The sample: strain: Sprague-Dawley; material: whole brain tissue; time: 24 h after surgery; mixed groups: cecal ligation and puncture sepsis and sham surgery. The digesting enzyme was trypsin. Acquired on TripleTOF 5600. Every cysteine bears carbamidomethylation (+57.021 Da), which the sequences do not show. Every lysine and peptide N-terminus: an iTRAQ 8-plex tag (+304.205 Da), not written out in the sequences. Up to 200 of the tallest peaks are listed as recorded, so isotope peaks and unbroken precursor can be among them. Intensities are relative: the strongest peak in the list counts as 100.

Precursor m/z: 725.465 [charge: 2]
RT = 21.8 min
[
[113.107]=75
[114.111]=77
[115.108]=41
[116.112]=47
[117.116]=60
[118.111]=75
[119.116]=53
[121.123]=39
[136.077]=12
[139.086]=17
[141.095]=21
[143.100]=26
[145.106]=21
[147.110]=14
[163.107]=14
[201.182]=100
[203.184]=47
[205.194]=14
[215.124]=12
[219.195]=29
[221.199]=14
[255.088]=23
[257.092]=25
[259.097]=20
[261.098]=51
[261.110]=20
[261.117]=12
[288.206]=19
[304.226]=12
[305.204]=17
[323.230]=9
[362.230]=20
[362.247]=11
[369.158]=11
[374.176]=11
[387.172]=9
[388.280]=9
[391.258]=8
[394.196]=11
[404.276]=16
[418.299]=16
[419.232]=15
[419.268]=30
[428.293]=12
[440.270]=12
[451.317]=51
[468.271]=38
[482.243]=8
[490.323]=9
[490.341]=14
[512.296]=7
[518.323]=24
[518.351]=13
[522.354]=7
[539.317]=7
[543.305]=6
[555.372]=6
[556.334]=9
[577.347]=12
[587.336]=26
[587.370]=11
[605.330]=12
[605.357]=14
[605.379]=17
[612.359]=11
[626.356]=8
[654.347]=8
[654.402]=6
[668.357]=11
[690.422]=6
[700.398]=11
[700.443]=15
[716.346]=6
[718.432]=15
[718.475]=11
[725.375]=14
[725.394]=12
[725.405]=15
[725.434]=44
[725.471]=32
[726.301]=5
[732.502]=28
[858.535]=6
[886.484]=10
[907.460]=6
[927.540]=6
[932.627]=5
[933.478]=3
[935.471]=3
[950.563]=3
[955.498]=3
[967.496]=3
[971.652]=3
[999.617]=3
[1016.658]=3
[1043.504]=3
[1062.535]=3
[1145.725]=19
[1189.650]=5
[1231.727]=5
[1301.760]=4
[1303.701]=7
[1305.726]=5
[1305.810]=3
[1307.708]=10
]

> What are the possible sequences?
GGVSLPALK
Chance of being right: 95%

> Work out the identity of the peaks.
114.11 (tag reporter); 113.11 (tag reporter); 118.11 (tag reporter); 117.12 (tag reporter); 119.12 (tag reporter); 451.32 (y1); 116.11 (tag reporter); 115.11 (tag reporter); 121.12 (tag reporter); 732.50 (y4); 587.34 (b4-H2O); 518.32 (b3); 362.23 (b1); 718.43 (b5); 700.44 (b5-H2O); 605.36 (b4); 490.32 (a3); 391.26 (a2); 999.62 (b8)

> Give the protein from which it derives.
Histone H1.5 (H1-5, D3ZBN0), residues 54 to 62.

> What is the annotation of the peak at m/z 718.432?
Peak m/z 718.432 -> b5: the first 5 residues (GGVSL), charge 1+.

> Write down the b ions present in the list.
b1, b3, b4, b5 and b8.